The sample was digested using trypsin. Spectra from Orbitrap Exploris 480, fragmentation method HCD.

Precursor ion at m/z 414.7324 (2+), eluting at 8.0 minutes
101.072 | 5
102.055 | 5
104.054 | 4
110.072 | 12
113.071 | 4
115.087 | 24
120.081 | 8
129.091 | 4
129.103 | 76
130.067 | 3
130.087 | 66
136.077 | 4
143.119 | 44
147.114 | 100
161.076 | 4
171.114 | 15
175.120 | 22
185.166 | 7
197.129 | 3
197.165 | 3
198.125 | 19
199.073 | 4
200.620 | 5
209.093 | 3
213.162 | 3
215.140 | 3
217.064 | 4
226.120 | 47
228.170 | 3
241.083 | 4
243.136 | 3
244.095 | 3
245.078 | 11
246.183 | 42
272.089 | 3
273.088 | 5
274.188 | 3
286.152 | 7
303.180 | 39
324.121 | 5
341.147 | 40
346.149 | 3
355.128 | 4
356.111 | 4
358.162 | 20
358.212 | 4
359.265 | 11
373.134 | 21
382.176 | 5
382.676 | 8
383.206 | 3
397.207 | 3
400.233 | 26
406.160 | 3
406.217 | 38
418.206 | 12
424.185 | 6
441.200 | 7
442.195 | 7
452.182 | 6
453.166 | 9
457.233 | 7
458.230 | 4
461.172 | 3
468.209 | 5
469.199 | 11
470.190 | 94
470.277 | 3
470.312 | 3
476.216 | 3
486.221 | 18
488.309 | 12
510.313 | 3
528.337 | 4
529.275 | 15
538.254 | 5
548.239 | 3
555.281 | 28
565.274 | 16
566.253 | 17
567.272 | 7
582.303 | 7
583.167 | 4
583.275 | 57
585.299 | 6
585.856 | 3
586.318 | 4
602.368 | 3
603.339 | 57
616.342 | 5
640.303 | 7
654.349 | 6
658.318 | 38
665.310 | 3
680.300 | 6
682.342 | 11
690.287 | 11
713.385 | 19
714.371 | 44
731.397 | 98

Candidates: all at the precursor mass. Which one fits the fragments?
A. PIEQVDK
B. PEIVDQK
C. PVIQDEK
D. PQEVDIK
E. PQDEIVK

E = PQDEIVK. The b and y ion matches total 3 for A, 3 for B, 4 for C, 5 for D and 11 for E.

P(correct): 0.90
Peak assignments:
mz,ion
101.072,imm Q
102.055,imm E
129.103,y1-H2O
130.087,y1-NH3
147.114,y1
185.166,internal-IV-CO
198.125,a2
209.093,b2-NH3
213.162,internal-IV
215.140,internal-EI-CO
226.120,b2
228.170,y2-H2O
243.136,internal-EI
244.095,internal-QD
245.078,internal-DE
246.183,y2
324.121,b3-NH3
341.147,b3
355.128,internal-QDE-H2O
358.162,internal-DEI
359.265,y3
373.134,internal-QDE
406.217,parent-NH3 2+
442.195,a4
452.182,b4-H2O
453.166,b4-NH3
457.233,internal-DEIV
470.190,b4
486.221,internal-QDEI
488.309,y4
555.281,a5
566.253,b5-NH3
583.275,b5
603.339,y5
654.349,a6
682.342,b6
713.385,y6-H2O
714.371,y6-NH3
731.397,y6